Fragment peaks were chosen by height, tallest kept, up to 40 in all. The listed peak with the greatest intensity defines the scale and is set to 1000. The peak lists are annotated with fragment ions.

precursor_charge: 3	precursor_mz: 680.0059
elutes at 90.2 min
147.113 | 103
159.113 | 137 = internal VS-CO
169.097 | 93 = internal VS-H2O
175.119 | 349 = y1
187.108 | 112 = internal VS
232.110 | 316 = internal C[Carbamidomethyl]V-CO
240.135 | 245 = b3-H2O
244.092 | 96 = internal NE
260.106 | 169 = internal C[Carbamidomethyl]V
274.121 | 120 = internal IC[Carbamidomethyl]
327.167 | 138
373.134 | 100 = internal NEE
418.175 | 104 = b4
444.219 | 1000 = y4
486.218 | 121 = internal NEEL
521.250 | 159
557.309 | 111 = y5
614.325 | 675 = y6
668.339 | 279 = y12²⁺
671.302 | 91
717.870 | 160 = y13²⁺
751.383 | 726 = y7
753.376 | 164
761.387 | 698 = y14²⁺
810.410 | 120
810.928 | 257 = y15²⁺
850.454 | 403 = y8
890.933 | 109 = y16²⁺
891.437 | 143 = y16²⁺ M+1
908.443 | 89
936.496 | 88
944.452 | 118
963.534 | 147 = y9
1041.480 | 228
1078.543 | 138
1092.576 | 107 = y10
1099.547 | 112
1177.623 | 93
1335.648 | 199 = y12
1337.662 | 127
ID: GSIC[Carbamidomethyl]VSVNEELVHGIPGDR
Confidence: firm, 99%
Mods: carbamidomethylation on C4
Formula: C85H140N26O30S
Calculated mass: 2036.9949 Da
Source protein: Methionine aminopeptidase (map, A0ABM5M3L0)
Protein positions: 65-83
Measured neutral mass: 2036.996 Da
Order not fixed by the main ion series: G1-I3, N8-E9, P16-D18

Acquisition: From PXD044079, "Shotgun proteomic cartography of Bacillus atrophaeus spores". Organism of origin: Bacillus atrophaeus ATCC 9372. The peptides come from proteins digested with trypsin. The data come from Q Exactive HF.